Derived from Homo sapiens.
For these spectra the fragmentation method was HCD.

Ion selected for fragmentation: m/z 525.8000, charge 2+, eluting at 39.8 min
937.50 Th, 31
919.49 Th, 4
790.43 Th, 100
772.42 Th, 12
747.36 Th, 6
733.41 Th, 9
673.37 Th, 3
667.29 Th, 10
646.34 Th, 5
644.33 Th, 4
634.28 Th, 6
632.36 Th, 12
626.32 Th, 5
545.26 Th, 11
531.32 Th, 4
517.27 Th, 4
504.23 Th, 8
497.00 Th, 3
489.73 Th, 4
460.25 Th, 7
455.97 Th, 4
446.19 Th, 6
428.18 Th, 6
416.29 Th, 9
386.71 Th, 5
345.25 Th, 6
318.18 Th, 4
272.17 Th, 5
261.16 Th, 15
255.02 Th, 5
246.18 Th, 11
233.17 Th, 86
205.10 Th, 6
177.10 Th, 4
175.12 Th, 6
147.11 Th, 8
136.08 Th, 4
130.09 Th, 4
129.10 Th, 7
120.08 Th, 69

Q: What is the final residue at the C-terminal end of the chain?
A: The residue is lysine (K).

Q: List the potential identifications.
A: LFGTTDAVVK
Probability correct: 99%

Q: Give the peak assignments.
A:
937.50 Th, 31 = y9
919.49 Th, 4 = y9-H2O
790.43 Th, 100 = y8
772.42 Th, 12 = y8-H2O
747.36 Th, 6 = none
733.41 Th, 9 = y7
673.37 Th, 3 = none
667.29 Th, 10 = none
646.34 Th, 5 = none
644.33 Th, 4 = none
634.28 Th, 6 = none
632.36 Th, 12 = y6
626.32 Th, 5 = none
545.26 Th, 11 = none
531.32 Th, 4 = y5
517.27 Th, 4 = none
504.23 Th, 8 = none
497.00 Th, 3 = none
489.73 Th, 4 = none
460.25 Th, 7 = y9-H2O(2+)
455.97 Th, 4 = none
446.19 Th, 6 = none
428.18 Th, 6 = none
416.29 Th, 9 = y4
386.71 Th, 5 = y8-H2O(2+)
345.25 Th, 6 = y3
318.18 Th, 4 = b3
272.17 Th, 5 = none
261.16 Th, 15 = b2
255.02 Th, 5 = none
246.18 Th, 11 = y2
233.17 Th, 86 = a2
205.10 Th, 6 = FG internal
177.10 Th, 4 = FG-CO internal
175.12 Th, 6 = none
147.11 Th, 8 = y1
136.08 Th, 4 = none
130.09 Th, 4 = y1-NH3
129.10 Th, 7 = y1-H2O
120.08 Th, 69 = imm. F